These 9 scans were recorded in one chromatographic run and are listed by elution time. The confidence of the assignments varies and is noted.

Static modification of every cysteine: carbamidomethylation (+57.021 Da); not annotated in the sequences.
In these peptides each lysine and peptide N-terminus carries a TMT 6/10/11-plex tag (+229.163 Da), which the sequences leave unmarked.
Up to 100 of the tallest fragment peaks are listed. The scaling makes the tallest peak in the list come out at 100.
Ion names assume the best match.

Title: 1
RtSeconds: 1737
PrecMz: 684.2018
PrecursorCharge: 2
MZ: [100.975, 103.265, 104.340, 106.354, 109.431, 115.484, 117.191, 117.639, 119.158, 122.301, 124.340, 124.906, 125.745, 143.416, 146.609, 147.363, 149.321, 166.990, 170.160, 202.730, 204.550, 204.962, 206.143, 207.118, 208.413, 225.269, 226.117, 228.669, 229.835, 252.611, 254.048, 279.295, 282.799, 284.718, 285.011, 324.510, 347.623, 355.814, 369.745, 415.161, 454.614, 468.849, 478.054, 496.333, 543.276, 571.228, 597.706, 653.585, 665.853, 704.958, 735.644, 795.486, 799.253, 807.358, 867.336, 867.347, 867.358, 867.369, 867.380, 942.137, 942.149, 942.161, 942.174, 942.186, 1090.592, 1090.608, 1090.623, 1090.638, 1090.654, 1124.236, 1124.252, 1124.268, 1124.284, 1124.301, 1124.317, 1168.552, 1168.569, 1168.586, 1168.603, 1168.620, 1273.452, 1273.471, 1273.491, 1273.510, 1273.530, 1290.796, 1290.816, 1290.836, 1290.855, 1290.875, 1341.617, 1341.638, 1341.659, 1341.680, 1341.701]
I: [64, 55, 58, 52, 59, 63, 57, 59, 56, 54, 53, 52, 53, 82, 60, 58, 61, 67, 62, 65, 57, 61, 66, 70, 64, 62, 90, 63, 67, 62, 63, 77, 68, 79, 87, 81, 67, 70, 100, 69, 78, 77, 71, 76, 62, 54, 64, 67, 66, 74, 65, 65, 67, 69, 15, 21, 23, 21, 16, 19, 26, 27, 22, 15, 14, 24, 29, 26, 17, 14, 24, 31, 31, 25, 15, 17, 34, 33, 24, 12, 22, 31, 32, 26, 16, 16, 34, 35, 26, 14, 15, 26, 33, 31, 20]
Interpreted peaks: no assignments
Shortlist: not identified

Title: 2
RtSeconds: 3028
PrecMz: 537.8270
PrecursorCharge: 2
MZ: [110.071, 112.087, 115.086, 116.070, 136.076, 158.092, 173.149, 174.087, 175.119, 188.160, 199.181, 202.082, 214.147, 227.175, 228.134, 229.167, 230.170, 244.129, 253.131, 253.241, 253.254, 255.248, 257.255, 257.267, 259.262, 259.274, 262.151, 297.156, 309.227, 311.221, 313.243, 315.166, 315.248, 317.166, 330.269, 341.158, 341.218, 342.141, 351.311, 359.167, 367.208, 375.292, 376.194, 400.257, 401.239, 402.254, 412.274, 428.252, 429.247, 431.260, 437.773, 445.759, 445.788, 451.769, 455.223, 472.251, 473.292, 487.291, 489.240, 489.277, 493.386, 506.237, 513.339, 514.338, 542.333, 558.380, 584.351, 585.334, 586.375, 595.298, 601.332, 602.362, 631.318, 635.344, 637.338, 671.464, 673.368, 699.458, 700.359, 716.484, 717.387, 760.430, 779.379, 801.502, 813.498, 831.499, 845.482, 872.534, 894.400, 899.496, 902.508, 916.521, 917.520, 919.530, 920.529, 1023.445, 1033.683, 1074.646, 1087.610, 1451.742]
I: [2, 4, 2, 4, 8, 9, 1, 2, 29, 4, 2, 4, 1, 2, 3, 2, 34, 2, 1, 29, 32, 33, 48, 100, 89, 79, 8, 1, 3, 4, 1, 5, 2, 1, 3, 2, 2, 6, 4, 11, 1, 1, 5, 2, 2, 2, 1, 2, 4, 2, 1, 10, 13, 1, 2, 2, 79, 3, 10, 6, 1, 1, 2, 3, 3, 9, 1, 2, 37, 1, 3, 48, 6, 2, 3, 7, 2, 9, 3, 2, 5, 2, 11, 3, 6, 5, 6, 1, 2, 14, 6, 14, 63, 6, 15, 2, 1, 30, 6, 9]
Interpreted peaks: no assignments
Shortlist: unassigned

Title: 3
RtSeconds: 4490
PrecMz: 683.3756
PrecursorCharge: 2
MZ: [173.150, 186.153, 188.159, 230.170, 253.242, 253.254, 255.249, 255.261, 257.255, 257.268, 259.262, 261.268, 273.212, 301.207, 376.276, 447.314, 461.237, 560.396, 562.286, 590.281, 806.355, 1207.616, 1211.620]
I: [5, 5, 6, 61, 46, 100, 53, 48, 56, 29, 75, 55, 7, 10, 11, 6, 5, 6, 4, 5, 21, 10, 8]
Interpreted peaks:
230.170	cleaved tag
806.355	b5
376.276	y1
301.207	b1
273.212	a1
447.314	y2
560.396	y3
590.281	b3
461.237	b2
562.286	a3
Shortlist:
  ACETDLAK	85%
  none of these	15%
Matched intensity: 22% | Bonds covered: 6 of 7 | Source protein: Dynein heavy chain, axonemal (MGAL_10B063050, A0A8B6DPS1) | Protein's organism: Mytilus galloprovincialis

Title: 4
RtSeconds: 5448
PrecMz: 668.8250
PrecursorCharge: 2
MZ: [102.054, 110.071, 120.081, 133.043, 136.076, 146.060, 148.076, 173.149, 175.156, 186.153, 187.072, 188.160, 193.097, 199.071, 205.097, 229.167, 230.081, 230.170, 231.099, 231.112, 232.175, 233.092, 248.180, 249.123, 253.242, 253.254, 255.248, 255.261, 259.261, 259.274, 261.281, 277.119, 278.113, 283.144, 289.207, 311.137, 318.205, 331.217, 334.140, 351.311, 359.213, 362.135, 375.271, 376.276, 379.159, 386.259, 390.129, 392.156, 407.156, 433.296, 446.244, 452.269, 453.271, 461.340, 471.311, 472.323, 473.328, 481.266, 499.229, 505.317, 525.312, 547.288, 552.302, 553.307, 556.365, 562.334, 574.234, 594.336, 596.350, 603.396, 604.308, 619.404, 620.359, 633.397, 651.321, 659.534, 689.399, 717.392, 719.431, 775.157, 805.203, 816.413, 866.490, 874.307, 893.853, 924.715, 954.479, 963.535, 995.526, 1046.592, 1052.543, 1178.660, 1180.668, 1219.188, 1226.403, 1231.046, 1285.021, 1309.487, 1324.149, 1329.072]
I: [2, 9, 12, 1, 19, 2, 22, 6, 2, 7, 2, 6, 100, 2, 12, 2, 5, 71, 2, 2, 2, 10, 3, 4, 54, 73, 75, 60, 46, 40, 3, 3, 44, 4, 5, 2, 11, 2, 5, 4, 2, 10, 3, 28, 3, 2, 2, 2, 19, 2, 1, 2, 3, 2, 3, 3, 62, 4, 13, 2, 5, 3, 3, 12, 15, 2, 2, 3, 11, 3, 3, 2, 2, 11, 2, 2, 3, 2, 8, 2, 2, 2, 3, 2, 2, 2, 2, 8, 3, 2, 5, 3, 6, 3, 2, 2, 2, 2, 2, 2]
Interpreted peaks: no assignments
Shortlist: unidentified

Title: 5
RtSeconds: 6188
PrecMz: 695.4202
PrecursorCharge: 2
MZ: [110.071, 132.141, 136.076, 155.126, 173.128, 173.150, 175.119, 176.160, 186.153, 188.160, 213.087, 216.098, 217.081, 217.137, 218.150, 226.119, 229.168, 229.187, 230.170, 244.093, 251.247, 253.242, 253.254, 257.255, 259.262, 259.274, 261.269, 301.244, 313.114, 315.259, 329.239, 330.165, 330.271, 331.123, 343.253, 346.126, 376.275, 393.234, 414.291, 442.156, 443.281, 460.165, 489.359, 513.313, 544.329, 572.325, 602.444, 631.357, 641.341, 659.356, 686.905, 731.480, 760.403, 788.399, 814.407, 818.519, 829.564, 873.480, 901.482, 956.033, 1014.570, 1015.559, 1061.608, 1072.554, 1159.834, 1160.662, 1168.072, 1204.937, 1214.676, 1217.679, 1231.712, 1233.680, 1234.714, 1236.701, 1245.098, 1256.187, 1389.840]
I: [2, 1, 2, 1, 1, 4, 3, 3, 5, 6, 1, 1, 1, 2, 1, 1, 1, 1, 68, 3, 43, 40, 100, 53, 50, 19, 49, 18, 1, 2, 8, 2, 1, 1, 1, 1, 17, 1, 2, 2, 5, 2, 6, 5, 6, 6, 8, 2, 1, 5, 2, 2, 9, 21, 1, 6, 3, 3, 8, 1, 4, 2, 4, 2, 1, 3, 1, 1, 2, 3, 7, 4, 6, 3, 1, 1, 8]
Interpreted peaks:
230.170	cleaved tag
788.399	b5
301.244	a1
376.275	y1
760.403	a5
1389.840	p
329.239	b1
901.482	b6
602.444	y3
818.519	y5
489.359	y2
544.329	a3
572.325	b3
443.281	b2
659.356	b4
1014.570	b7
1061.608	y7
731.480	y4
631.357	a4
686.905	p-NH3++
641.341	b4-H2O
Shortlist:
  VNESELLK	95%
Matched intensity: 32% | Bonds covered: 7 of 7 | Source protein: Structural maintenance of chromosomes protein (MGAL_10B034073, A0A8B6DBH7) | Protein's organism: Mytilus galloprovincialis

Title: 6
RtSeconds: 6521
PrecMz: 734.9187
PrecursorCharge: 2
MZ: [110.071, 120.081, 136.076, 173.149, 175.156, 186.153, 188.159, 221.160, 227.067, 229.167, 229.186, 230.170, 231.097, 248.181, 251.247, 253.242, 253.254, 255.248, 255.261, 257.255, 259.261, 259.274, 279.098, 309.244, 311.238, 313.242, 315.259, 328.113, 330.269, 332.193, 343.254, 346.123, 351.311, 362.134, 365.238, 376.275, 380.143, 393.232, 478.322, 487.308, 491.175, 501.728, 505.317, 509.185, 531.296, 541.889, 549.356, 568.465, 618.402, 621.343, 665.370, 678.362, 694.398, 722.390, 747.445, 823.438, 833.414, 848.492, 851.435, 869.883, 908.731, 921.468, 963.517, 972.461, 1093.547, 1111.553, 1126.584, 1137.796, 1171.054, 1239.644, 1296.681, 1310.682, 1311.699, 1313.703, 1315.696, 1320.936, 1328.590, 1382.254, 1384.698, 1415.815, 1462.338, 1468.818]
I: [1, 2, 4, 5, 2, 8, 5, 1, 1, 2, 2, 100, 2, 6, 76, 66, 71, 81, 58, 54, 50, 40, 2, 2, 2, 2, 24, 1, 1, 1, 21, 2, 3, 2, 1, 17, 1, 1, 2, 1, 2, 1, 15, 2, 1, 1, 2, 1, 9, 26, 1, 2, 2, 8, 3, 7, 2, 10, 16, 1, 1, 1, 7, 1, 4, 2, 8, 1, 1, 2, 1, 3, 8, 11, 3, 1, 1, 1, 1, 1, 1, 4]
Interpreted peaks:
230.170	cleaved tag
621.343	b3
315.259	a1
343.254	b1
376.275	y1
851.435	b5
505.317	y2
848.492	y5
618.402	y3
1126.584	y7
722.390	b4
963.517	y6
823.438	a5
136.076	immonium Y
747.445	y4
478.322	a2
694.398	a4
487.308	y2-H2O
Shortlist:
  IYDTELEK	98%
Matched intensity: 31% | Bonds covered: 7 of 7

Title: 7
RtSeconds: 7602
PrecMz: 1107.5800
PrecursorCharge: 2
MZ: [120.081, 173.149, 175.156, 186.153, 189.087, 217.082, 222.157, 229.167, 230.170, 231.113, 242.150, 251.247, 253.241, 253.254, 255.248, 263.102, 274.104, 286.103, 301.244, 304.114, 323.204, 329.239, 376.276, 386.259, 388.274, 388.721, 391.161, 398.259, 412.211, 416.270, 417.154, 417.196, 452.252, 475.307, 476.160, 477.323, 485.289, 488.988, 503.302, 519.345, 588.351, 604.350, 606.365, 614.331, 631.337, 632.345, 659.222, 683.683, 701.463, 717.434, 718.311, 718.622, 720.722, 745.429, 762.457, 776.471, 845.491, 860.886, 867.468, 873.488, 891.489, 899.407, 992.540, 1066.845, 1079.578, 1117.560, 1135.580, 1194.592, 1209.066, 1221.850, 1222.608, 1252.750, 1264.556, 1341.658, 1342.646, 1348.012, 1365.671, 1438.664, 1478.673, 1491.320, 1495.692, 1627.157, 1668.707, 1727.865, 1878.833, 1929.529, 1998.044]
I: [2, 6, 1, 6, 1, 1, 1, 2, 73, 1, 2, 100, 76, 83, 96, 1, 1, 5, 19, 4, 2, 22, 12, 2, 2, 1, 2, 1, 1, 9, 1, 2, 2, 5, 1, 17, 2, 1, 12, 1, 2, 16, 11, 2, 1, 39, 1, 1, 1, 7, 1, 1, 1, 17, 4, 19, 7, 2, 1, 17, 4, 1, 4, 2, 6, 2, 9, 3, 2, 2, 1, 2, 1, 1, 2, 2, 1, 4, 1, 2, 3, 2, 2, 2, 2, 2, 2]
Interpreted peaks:
230.170	cleaved tag
329.239	b1
301.244	a1
477.323	y2
376.276	y1
606.365	y3
1342.646	y9
588.351	y3-H2O
1478.673	b11-NH3
Shortlist:
  VQSNITNM[Oxidation]TM[Oxidation]NIETK	50%
  VSQNITNM[Oxidation]TM[Oxidation]NIETK	5%
  none of these	45%
Two adjacent residues could be the other way round.

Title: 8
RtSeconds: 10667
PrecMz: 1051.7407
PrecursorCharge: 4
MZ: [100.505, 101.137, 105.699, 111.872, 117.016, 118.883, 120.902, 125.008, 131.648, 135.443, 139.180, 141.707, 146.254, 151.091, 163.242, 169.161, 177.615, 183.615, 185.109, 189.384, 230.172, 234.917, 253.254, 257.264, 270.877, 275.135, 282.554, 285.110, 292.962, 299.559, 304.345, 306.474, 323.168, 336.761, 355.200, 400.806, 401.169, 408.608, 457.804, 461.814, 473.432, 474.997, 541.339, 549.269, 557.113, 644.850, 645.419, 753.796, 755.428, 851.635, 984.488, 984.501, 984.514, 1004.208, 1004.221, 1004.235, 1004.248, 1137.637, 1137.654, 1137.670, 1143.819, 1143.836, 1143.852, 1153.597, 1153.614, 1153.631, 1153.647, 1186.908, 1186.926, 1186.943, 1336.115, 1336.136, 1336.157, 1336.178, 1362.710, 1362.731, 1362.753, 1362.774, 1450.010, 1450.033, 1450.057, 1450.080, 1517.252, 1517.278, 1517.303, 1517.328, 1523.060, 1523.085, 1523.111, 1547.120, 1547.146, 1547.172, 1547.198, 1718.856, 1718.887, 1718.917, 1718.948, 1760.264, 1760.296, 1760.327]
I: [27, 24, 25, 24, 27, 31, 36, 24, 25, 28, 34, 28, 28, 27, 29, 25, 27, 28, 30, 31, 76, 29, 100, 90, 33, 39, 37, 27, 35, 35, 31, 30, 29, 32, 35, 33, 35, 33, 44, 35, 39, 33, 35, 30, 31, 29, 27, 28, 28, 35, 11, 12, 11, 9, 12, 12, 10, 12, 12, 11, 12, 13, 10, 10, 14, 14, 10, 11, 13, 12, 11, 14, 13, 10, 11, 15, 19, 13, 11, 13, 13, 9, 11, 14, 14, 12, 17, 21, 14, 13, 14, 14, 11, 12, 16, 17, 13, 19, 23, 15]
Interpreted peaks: no assignments
Shortlist: none found

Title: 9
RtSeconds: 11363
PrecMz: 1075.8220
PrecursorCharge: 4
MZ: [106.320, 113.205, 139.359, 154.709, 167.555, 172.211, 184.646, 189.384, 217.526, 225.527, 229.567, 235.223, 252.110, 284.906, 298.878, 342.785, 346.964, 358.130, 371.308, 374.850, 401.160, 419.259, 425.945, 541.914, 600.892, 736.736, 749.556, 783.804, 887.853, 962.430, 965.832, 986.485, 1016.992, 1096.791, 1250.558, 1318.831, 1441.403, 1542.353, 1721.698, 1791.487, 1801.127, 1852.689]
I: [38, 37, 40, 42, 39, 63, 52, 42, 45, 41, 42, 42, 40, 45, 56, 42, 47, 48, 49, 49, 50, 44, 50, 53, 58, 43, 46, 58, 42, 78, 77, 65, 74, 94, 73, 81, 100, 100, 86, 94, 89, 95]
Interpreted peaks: no assignments
Shortlist: no confident match

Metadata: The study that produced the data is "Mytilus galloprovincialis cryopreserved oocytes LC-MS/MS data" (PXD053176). Sample from Mytilus galloprovincialis. Experimental condition: material: oocytes; multiplexed conditions: seawater control, DMSO 1.5 M, ethylene glycol 1.5 M, each cryoprotectant with flash freezing or monitored slow freezing; fraction: 3. The digest was prepared with trypsin. Recorded on LTQ Orbitrap Elite.